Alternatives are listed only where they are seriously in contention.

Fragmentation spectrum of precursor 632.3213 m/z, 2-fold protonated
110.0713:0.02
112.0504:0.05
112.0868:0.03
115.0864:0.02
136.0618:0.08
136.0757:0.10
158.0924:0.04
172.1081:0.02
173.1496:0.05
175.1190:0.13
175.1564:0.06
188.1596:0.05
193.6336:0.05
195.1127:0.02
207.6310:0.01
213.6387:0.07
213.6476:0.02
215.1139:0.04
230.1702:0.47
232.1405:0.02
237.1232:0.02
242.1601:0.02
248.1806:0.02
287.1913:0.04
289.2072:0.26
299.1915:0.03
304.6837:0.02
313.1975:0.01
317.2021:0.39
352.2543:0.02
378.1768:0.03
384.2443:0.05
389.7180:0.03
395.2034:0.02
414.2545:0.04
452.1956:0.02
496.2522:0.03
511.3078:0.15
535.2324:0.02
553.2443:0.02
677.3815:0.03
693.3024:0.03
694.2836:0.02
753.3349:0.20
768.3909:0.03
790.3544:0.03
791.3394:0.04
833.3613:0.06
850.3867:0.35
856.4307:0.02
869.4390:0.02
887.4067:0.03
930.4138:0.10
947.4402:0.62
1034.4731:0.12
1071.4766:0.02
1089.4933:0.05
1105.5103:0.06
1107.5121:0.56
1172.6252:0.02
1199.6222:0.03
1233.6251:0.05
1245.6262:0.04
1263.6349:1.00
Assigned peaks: {"y(1) +R": 175.12, "y(2) +G": 232.14, "y(3) +Y": 395.20, "y(4) +T": 496.25, "y(6) +PC[Carbamidomethyl]": 753.33, "y(7) +P": 850.39, "y(8) +P": 947.44, "b(1) +[TMT6plex]-S": 317.20, "b(2) +P": 414.25, "b(3) +P": 511.31, "b(5) +PC[Carbamidomethyl]": 768.39, "b(6) +T": 869.44, "y(1)-NH3": 158.09, "y(2)-NH3": 215.11, "y(3)-NH3": 378.18, "y(7)-NH3": 833.36, "y(8)-NH3": 930.41, "a(1)": 289.21, "parent": 1263.63, "int. PP": 195.11, "int. PPPC[Carbamidomethyl]": 452.20, "int. PPPC[Carbamidomethyl]T": 553.24, "immonium R-NH3": 112.09, "immonium Y": 136.08, "tag ion": 230.17}
Proposed peptide: [TMT6plex]-SPPPC[Carbamidomethyl]TYGR [almost certain, 99%]
Mods: a TMT 6/10/11-plex tag on the N-terminus and carbamidomethylation on C5
Formula: C52[13C]4H87N14[15N]O16S
Error: -0.0 ppm
From protein: Latent-transforming growth factor beta-binding protein 4 (LTBP4, Q8N2S1)
Protein positions: 759-767
Protein's organism: Homo sapiens

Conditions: The sample under study is from Homo sapiens. Conditions of this sample: material: esophageal biopsy; multiplexed: Barrett's esophagus, paired adjacent normal and non-Barrett's control biopsies. Peptides were produced with trypsin as the protease. Measurements were performed with Q Exactive HF-X as the instrument. The peak lists were processed by MaxQuant, which moves fragments of known charge to their 1+ m/z.